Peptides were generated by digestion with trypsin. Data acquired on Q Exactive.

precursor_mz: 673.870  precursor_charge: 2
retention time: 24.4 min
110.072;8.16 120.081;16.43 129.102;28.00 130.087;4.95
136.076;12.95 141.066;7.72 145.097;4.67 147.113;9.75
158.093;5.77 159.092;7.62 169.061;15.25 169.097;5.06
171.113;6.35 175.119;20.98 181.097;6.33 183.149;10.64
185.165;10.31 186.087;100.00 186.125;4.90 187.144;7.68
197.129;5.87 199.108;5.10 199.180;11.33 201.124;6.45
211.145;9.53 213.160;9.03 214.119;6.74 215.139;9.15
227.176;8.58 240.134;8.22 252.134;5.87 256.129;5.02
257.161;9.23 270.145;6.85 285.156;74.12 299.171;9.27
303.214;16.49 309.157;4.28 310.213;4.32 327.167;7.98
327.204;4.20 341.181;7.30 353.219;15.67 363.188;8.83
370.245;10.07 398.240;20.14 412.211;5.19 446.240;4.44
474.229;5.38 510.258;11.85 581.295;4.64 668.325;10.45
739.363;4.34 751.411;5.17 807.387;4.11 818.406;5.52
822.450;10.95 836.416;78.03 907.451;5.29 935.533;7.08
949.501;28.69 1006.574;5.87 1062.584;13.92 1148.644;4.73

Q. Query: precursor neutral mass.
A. Multiplying (m/z − 1.00728) by 2 gives a neutral mass of 1345.725 Da.

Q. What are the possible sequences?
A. ANVILPASAFSEK
Probability correct: 99%
Alternatives: -

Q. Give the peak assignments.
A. immonium F = 120.081, y1-H2O = 129.102, y1-NH3 = 130.087, y1 = 147.113, a2 = 158.093, b2-NH3 = 169.061, int(PA) = 169.097, int(LP-CO) = 183.149, int(VI-CO) = 185.165, b2 = 186.087, int(NV-CO) = 186.125, int(IL-CO) = 199.180, int(LP) = 211.145, int(VI) = 213.160, int(NV) = 214.119, int(IL) = 227.176, int(PAS) = 256.129, a3 = 257.161, b3 = 285.156, int(PASA) = 327.167, int(NVI) = 327.204, y3 = 363.188, a4 = 370.245, b4 = 398.240, y4 = 510.258, y5 = 581.295, y6 = 668.325, y7 = 739.363, y8-H2O = 818.406, y8 = 836.416, y9 = 949.501, y10 = 1062.584

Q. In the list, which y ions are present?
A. y1, y3, y4, y5, y6, y7, y8, y9 and y10.